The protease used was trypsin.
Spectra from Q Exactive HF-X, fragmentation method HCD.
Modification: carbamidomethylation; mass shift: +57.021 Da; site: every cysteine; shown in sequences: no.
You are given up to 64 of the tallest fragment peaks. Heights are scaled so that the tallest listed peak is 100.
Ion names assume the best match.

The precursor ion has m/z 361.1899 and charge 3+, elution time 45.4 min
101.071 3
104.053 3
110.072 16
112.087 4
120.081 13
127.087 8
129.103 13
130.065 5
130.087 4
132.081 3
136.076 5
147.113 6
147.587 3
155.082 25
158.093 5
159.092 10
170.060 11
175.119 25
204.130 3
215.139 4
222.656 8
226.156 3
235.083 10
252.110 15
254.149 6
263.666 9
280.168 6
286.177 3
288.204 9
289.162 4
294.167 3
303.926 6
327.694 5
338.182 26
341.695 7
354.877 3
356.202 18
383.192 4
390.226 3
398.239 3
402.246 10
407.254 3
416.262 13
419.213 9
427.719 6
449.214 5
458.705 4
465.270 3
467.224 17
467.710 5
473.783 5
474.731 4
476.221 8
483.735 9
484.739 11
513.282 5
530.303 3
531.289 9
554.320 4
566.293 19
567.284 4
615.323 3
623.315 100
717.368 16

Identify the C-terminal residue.
R, arginine.

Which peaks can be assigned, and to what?
y1 (175.12); y2 (288.20); y4 (416.26); y5 (531.29); y6 (717.37); y7(2+) (427.72); y8(2+) (484.74); y1-NH3 (158.09); y5-H2O (513.28); y8-NH3(2+) (476.22); H immonium (110.07); R-NH3 immonium (112.09); W immonium (159.09)

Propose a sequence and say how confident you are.
INHWDGAIR
Probability correct: 0.99
Runners-up: none
Probable co-eluting peptide: HRLFQLNR (3+), giving y2 (289.16); b2 (294.17); y3 (402.25); b3 (407.25); y4 (530.30); b4 (554.32)